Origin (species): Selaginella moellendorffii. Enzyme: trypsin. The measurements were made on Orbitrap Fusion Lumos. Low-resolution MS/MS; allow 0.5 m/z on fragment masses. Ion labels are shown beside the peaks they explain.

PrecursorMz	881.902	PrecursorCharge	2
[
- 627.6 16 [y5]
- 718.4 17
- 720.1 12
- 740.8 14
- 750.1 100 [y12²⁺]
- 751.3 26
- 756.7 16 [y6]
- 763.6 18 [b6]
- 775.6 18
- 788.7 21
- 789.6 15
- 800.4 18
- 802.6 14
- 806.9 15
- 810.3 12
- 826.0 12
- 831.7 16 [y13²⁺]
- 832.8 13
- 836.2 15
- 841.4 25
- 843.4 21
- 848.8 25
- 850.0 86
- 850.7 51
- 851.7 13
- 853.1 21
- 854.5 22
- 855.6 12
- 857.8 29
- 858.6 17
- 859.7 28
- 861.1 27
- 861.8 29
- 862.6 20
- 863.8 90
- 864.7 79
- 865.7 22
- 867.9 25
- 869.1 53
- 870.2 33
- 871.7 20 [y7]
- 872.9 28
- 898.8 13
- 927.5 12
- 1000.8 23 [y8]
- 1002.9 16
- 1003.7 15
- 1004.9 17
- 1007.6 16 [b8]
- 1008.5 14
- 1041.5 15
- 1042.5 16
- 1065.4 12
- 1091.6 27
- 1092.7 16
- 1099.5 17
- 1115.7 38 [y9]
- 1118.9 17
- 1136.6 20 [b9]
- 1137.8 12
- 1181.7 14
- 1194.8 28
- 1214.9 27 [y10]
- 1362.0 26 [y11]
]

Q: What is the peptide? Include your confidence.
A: TYHM(ox)VDEDEPILER [confident]

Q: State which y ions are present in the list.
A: y5, y6, y7, y8, y9, y10, y11, y12 and y13.